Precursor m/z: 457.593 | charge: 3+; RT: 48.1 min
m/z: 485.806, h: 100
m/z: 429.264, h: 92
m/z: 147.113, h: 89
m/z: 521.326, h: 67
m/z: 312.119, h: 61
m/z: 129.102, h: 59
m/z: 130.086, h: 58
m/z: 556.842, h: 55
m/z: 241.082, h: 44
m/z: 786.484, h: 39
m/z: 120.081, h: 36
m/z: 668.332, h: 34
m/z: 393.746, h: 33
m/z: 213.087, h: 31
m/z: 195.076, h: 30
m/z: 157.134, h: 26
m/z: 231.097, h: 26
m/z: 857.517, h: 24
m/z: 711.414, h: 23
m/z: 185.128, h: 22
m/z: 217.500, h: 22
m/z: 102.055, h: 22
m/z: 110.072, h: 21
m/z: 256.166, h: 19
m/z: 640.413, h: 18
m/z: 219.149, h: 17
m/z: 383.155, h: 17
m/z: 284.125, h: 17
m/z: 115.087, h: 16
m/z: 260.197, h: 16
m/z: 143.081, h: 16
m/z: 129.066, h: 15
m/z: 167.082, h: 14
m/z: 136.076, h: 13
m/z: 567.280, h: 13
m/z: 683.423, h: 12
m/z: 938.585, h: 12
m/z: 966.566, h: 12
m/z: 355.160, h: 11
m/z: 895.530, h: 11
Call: EEAALAPRSVSLK [0.99]
Mods: none; Chemical formula: C59H103N17O20; Calculated monoisotopic mass: 1369.7565 Da; Intensity explained: 72%; Bond coverage: 7 of 12; Species: Mus musculus; Observed mass: 1369.757 Da
Ion assignments: 102.055 = a_1, 115.087 = int. AA-CO, 129.102 = y_1-H2O, 130.086 = y_1-NH3, 143.081 = int. AA, 147.113 = y_1, 157.134 = int. AL-CO, 185.128 = int. AL, 231.097 = a_2, 241.082 = b_2-H2O, 256.166 = int. AAL, 260.197 = y_2, 312.119 = b_3-H2O, 383.155 = b_4-H2O, 393.746 = y_7++, 429.264 = y_8++, 485.806 = y_9++, 521.326 = y_10++, 556.842 = y_11++, 567.280 = b_6-H2O, 786.484 = y_7, 857.517 = y_8

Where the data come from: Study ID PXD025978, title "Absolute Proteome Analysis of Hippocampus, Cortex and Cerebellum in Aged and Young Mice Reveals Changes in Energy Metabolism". The analysed material came from Mus musculus. The sample: strain: C57BL/10J; extract: SDS lysate, MED FASP LysC and trypsin digest. The enzyme used for digestion was trypsin. Instrument used: Q Exactive HF. Fragmentation used: HCD.